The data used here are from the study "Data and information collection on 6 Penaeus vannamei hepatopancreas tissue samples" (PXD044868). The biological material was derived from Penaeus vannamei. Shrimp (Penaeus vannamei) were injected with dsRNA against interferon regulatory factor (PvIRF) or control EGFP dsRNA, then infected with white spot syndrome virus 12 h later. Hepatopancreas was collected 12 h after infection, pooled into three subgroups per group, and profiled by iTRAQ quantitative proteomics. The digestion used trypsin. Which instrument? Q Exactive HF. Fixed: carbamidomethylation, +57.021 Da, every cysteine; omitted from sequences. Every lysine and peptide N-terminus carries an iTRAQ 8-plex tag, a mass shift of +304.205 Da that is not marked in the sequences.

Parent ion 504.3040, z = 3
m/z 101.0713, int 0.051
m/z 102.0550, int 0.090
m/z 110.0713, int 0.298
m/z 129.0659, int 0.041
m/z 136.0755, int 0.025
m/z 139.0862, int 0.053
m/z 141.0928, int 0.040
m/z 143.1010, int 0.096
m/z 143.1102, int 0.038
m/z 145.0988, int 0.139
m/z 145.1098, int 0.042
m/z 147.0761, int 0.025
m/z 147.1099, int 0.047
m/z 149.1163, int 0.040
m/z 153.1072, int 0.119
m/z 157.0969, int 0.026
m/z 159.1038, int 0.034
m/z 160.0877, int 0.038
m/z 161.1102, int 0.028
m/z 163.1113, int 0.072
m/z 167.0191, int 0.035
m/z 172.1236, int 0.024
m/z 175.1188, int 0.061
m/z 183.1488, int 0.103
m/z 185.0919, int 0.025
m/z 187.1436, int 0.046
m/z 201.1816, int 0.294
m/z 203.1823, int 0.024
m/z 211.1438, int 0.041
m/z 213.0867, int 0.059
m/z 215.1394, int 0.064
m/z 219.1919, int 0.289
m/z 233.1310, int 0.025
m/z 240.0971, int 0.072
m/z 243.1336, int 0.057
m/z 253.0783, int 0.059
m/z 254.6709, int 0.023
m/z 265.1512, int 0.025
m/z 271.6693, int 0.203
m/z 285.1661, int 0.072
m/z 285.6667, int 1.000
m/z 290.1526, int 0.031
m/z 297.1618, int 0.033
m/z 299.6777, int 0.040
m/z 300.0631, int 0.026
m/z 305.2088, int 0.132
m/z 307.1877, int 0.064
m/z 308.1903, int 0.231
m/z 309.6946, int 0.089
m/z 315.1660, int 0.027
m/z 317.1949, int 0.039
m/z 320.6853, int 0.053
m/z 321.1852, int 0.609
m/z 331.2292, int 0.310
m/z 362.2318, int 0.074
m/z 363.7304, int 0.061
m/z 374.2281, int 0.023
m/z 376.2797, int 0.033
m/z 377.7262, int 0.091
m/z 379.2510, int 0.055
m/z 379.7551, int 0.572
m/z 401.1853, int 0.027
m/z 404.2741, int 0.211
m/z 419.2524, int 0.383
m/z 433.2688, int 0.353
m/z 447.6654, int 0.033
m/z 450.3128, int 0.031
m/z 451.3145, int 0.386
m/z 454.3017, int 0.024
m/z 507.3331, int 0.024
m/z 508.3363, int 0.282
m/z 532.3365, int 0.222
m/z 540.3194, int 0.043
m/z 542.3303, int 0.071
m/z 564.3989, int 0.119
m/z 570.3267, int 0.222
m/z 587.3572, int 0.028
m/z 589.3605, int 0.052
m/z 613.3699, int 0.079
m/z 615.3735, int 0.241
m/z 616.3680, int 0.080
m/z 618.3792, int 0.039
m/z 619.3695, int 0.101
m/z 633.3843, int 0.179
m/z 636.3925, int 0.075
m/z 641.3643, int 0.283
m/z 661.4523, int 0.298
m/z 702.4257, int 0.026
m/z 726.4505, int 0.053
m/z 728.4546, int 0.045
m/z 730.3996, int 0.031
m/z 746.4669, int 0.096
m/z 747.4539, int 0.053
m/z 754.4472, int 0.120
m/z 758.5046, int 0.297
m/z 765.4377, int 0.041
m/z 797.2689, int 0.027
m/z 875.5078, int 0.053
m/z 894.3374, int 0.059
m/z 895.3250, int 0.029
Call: NITLEQGK
Est. probability: 99%
Other candidates: none in contention
Modifications: only the fixed ones; Precursor mass error: -4.9 ppm; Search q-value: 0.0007; From protein: Probable methylmalonate-semialdehyde/malonate-semialdehyde dehydrogenase [acylating], mitochondrial (C7M84_007473, A0A423TC54); Taxon: Penaeus vannamei; Observed mass: 1509.890 Da; Residues the ladder does not order: none
Peaks accounted for: 101.0713 is imm(Q), 102.0550 is imm(E), 254.6709 is y2^2+, 305.2088 is tag ion, 419.2524 is b1, 451.3145 is y1, 508.3363 is y2, 532.3365 is b2, 615.3735 is b3-18, 618.3792 is y3-18, 619.3695 is y3-17, 633.3843 is b3, 636.3925 is y3, 728.4546 is b4-18, 746.4669 is b4, 765.4377 is y4, 875.5078 is b5
Likely co-fragmented peptide: GAHALPPLK (3+, m/z 504.65): 433.2688 is b2, 564.3989 is y2, 570.3267 is b3, 641.3643 is b4, 661.4523 is y3, 754.4472 is b5, 758.5046 is y4